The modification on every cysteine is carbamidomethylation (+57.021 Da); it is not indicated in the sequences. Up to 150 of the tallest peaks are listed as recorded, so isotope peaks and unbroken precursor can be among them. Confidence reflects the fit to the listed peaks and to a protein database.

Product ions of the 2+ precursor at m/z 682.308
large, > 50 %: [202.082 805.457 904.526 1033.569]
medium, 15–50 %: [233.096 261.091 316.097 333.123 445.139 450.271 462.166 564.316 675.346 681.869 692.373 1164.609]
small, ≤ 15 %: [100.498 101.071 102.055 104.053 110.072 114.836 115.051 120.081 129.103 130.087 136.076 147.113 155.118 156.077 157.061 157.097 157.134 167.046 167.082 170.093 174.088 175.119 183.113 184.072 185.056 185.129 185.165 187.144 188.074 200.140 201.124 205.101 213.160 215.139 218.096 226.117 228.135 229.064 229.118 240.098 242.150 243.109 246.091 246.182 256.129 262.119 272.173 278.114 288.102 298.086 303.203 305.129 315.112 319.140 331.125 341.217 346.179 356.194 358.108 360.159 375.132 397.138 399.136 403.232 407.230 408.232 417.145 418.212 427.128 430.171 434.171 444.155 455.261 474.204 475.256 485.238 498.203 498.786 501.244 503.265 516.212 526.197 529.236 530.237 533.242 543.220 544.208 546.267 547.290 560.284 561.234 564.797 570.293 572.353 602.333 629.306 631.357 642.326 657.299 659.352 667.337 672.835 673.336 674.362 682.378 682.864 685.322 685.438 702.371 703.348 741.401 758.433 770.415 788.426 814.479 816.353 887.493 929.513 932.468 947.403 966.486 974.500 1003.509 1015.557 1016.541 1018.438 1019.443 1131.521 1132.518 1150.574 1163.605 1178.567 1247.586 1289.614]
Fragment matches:
- Imm-M, 104.05
- y_1-18, 129.10
- y_1-17, 130.09
- Imm-Y, 136.08
- y_1, 147.11
- a_2, 205.10
- b_2, 233.10
- b_3, 346.18
- y_3, 407.23
- y_3+i, 408.23
- y_7^2, 474.20
- y_4, 570.29
- y_5, 685.32
- y_6, 816.35
- y_7, 947.40
- y_8, 1018.44
- y_8+i, 1019.44
- y_9, 1131.52
- y_9+i, 1132.52
What it could be:
#1 TMIAMMDYPYK, 0.90
Intensity explained: 11% | Bond coverage: 8 of 10 | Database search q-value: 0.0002 | Protein match: Dipeptidyl peptidase 2 (DPP7, A0A8V1AEN9) | Position in protein: 338-348 | Peptide ends: one end was not made by the enzyme

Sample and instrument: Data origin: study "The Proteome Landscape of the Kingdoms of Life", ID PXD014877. Recorded for this sample: organism: Gallus gallus; fraction: high-pH fraction 7. Protein digestion was performed with trypsin. Data were collected with HCD fragmentation on Q Exactive.